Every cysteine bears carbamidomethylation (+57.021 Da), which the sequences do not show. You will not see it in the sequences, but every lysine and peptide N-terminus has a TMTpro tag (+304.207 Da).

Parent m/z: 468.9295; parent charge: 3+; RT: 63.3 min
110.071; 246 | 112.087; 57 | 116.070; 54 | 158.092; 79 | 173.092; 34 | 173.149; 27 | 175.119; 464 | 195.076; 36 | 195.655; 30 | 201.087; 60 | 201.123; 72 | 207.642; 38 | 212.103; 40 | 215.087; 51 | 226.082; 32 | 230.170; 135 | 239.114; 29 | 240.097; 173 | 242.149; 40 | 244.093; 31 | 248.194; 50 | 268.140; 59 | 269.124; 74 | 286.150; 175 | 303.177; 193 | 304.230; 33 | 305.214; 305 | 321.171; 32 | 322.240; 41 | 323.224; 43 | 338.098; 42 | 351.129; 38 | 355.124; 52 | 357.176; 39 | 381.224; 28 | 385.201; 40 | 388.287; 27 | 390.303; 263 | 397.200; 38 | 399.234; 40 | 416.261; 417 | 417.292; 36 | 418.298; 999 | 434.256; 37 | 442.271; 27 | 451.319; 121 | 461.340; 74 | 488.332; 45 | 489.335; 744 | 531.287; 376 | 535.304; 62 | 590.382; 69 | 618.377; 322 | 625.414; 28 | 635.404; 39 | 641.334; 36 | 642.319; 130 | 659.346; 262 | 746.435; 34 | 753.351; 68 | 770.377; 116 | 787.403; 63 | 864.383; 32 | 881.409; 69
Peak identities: {"112.087": "imm R-NH3", "158.092": "y1-NH3", "173.092": "internal AE-CO", "175.119": "y1", "201.087": "internal AE", "242.149": "internal LQ", "244.093": "internal QD", "286.150": "y2-NH3", "303.177": "y2", "305.214": "tag ion", "321.171": "y5-H2O(2+)", "357.176": "internal QDL", "385.201": "y6-H2O(2+)", "390.303": "a1", "399.234": "y3-NH3", "416.261": "y3", "418.298": "b1", "461.340": "a2", "489.335": "b2", "531.287": "y4", "590.382": "a3", "618.377": "b3", "641.334": "y5-H2O", "642.319": "y5-NH3", "659.346": "y5", "746.435": "b4", "770.377": "y6-NH3", "787.403": "y6"}
Hits:
* LAEQQDLQR	near certain, 99%
Modifications: only the fixed ones
Protein match: Nesprin-2 (SYNE2, Q8WXH0)
Location: 6063-6071
Neutral mass: 1403.767 Da
Order not fixed by the main ion series: none

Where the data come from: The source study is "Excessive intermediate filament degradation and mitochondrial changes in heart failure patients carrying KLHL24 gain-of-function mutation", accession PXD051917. Sample origin: Homo sapiens. Proteins were digested with trypsin. Spectra from Orbitrap Exploris 480, fragmentation method HCD.